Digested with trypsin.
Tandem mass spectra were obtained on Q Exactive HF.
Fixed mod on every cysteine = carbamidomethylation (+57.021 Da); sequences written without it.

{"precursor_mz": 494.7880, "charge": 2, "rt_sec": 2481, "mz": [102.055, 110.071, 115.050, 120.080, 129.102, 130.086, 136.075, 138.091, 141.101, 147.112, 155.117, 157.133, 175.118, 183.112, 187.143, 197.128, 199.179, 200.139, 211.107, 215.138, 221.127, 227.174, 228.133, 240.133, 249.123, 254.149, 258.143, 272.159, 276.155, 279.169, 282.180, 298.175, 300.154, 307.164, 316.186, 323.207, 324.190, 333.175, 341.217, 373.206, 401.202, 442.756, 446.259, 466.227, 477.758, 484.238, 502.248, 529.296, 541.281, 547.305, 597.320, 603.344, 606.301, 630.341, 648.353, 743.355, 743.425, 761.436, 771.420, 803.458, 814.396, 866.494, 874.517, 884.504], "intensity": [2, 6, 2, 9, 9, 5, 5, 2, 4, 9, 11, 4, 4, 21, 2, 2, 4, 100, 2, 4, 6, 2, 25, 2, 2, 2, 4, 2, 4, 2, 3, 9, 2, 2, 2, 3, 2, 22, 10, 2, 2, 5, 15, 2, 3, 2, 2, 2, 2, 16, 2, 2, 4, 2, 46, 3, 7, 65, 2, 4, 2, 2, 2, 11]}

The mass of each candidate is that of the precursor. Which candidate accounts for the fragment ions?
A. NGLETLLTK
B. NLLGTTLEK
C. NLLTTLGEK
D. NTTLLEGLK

Best fit: C
b and y ions matched: 2 for A, 7 for B, 10 for C and 3 for D.

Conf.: confident, 99%
Peak identities:
- Imm-E, 102.055
- y1-18, 129.102
- y1-17, 130.086
- y1, 147.112
- int LT-28, 187.143
- int LT-18, 197.128
- int LL-28, 199.179
- a2, 200.139
- b2-17, 211.107
- int LT, 215.138
- int LL, 227.174
- b2, 228.133
- int TLG-18, 254.149
- y2-18, 258.143
- int TLG, 272.159
- y2, 276.155
- int LTT-18, 298.175
- int LGE, 300.154
- int LTT, 316.186
- b3-18, 323.207
- b3-17, 324.190
- y3, 333.175
- b3, 341.217
- int TTLG, 373.206
- int TLGE, 401.202
- y4, 446.259
- y5-18, 529.296
- y5, 547.305
- y6-18, 630.341
- y6, 648.353
- y7-18, 743.425
- y7, 761.436
- y8, 874.517